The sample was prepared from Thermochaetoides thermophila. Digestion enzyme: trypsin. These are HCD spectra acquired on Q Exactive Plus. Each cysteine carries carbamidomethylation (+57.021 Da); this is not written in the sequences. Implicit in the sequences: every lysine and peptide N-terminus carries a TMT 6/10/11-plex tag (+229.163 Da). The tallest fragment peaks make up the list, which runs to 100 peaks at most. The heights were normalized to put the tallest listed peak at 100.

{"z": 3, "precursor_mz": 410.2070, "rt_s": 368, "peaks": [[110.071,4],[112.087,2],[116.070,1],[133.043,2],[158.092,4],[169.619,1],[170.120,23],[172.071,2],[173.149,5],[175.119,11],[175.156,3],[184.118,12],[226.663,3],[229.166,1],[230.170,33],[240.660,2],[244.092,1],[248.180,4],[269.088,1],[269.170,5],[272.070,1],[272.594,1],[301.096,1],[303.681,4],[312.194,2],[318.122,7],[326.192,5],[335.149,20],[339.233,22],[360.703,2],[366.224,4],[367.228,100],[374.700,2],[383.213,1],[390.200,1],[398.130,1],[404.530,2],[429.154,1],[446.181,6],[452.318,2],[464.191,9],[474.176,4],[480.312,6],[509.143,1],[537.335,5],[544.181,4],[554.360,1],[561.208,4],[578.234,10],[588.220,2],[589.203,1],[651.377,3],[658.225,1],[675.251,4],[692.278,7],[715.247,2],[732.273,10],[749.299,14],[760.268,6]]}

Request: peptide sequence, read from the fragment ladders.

The precursor's neutral mass is 1227.599 Da, given m/z 410.2070 and charge 3+.

Reading the y ions from the C-terminus, with water plus a proton (19.018) as the start:
y1 175.119: +156.101 = R
y2 335.149: +160.030 = C(+57.02)
y3 464.191: +129.042 = E
y4 578.234: +114.043 = N
y5 692.278: +114.044 = N
y6 749.299: +57.021 = G
What is left from the last y ion to MH+: 479.31 = possibly H + L/I, after taking off the terminal +229.16

b-ion series, N-terminus onward, starting at 1.007 (a proton):
b1 367.228: +366.221 = H with the terminal +229.16
b2 480.312: +113.084 = L/I
b3 537.335: +57.023 = G
b4 651.377: +114.042 = N

The matched peptide is HIGNNECR, calculated mass 1227.598 Da. The mass differences alone cannot distinguish L from I.

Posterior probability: 0.99
Identified fragments:
  175.119 y1
  335.149 y2
  464.191 y3
  578.234 y4
  692.278 y5
  749.299 y6
  367.228 b1
  184.118 b1(2+)
  480.312 b2
  240.660 b2(2+)
  537.335 b3
  269.170 b3(2+)
  651.377 b4
  326.192 b4(2+)
  383.213 b5(2+)
  158.092 y1-NH3
  318.122 y2-NH3
  446.181 y3-H2O
  561.208 y4-NH3
  675.251 y5-NH3
  732.273 y6-NH3
  374.700 b5-NH3(2+)
  339.233 a1
  452.318 a2
  404.530 precursor-NH3(3+)
  172.071 internal-GN
  244.092 internal-NE
  110.071 immonium H
  112.087 immonium R-NH3
  133.043 immonium C(cam)
  230.170 cleaved tag